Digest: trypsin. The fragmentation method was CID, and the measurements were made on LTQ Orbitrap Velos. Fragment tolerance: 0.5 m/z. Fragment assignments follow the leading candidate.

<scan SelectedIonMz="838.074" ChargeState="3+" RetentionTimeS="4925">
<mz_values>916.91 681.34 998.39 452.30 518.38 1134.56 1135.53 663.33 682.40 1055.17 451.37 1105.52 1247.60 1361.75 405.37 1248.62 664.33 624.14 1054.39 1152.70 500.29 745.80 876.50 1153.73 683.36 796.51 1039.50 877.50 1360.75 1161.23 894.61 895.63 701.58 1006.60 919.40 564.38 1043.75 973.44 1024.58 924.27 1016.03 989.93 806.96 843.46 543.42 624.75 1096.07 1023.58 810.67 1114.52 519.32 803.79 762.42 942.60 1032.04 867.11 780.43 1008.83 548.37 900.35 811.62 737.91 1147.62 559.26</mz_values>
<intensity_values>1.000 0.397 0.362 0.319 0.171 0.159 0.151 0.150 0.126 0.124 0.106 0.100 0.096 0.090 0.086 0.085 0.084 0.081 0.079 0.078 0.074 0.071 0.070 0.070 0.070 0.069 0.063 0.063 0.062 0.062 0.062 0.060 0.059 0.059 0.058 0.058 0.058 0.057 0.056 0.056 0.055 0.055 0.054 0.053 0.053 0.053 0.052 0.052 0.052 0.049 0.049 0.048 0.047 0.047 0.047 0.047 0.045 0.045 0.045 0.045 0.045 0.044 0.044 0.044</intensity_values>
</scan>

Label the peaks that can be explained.
405.37 is y3 +TER; 518.38 is y4 +L; 780.43 is y6 +VY; 894.61 is y7 +N; 1023.58 is y8 +E; 1152.70 is y9 +E; 452.30 is b1 +(itraq8)-M(ox); 1134.56 is b6; 1247.60 is b7 +L; 1360.75 is b8 +I; 867.11 is b11++ +EEN; 916.91 is b12++ +V; 998.39 is b13++ +Y; 1105.52 is b15++ +LT; 500.29 is y4-H2O; 663.33 is y5-H2O; 876.50 is y7-H2O; 1361.75 is y11-NH3; 519.32 is y4 isotope; 664.33 is y5-H2O isotope; 1153.73 is y9 isotope; 1248.62 is b7 isotope

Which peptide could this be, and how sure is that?
(itraq8)-M(ox)PC(cam)YFDLIEENVYLTER, probability 0.99

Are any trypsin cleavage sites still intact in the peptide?
Missed sites: 0.

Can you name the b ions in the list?
b1, b6, b7, b8, b11, b12, b13 and b15.

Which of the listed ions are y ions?
y3, y4, y6, y7, y8 and y9.

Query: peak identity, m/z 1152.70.
mz=1152.70; ion=y9; description=the last 9 residues (EENVYLTER), charge 1+